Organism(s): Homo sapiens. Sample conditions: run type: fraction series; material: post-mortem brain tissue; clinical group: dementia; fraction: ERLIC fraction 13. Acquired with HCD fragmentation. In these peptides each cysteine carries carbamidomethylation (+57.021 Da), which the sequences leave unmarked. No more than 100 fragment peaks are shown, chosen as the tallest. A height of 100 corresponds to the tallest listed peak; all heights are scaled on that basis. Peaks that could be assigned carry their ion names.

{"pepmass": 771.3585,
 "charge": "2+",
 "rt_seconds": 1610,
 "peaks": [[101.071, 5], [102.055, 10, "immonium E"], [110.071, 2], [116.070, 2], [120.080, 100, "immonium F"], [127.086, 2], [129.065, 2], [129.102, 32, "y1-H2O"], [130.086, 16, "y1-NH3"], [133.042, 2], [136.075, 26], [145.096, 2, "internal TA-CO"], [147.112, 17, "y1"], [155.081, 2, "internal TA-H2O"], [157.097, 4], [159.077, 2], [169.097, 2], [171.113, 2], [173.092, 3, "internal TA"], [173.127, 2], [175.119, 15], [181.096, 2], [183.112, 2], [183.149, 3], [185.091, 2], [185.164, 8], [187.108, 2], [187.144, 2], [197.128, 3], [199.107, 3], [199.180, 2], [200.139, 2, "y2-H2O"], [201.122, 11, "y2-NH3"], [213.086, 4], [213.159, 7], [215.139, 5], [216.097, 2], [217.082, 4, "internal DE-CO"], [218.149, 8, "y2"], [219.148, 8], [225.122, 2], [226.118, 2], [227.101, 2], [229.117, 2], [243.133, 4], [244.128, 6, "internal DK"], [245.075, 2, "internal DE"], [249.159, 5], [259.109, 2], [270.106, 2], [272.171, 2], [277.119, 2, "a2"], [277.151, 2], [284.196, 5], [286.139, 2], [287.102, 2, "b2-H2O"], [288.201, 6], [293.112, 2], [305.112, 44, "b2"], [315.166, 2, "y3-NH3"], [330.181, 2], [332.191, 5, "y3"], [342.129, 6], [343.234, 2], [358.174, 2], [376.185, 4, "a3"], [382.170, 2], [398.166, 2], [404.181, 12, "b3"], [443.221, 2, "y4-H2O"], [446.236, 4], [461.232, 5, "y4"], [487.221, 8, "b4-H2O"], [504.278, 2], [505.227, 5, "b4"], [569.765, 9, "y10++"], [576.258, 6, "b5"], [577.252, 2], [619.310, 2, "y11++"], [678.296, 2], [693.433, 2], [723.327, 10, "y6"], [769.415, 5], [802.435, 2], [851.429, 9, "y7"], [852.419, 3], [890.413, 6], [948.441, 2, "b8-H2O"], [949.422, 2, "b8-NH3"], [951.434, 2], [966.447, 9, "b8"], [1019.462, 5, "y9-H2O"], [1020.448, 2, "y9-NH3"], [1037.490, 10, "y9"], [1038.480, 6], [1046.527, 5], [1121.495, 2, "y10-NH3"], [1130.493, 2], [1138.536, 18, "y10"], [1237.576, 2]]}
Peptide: [Acetyl]-DFVTADKFDENAK (0.99)
Elemental formula: C68H100N16O25; Mass error: -1.4 ppm; From protein: Phosphoglycerate kinase 1 (PGK1, P00558); Residues: 285-297